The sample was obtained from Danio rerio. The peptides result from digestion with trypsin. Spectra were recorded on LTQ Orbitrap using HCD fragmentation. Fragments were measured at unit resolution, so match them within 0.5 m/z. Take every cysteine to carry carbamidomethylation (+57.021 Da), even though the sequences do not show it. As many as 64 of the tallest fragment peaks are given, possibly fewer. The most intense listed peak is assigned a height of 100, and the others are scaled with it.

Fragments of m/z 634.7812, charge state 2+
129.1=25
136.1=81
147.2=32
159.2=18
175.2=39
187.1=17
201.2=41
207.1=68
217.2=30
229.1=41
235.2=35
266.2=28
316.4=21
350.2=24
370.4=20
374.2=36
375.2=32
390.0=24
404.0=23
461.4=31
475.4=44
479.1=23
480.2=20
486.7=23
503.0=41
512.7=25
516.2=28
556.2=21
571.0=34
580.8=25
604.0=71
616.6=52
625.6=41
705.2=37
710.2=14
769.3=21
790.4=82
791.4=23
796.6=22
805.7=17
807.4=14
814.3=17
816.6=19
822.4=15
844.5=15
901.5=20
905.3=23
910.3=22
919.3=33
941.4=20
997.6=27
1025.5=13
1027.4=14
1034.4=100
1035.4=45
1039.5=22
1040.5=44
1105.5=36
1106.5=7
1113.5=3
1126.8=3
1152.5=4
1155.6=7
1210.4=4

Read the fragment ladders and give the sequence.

For precursor m/z 634.7812 and charge 2+: neutral mass 1267.548 Da.

y series from the C-terminal end, starting value H2O + H+ (19.018):
y1 175.2: +156.2 = R
y(n) 475.4: +300.2 = a gap that fits H + Y, or N + W (order open)
y(n) 604.0: +128.6 = E
y(n) 790.4: +186.4 = W
y(n) 919.3: +128.9 = E
y(n) 1034.4: +115.1 = D
y(n) 1105.5: +71.1 = A
From: last y ion; to: whole peptide (MH+); difference: 163.1 = Y

b-ion series, N-terminus onward, starting at 1.007 (a proton):
b2 235.2: +234.2 = a gap that fits A + Y, or F + S, or H + P, or M(+15.99) + S (order open)
b3 350.2: +115.0 = D
b4 479.1: +128.9 = E

That gives YADEWE<gap 300.2>R; these steps do not settle the rest.

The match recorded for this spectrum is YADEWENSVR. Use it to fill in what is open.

NSV accounts for the 300.2 gap (calc. 300.143).
Peptide mass: 1267.547 Da (calculated).

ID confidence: almost certain, 99%
Assignments:
159.2 W immonium
175.2 y1
207.1 a2
217.2 b2-H2O
235.2 b2
350.2 b3
475.4 y4
479.1 b4
604.0 y5
625.6 prec-H2O++
790.4 y6
791.4 y6 M+1
901.5 y7-H2O
919.3 y7
1034.4 y8
1035.4 y8 M+1
1105.5 y9
1106.5 y9 M+1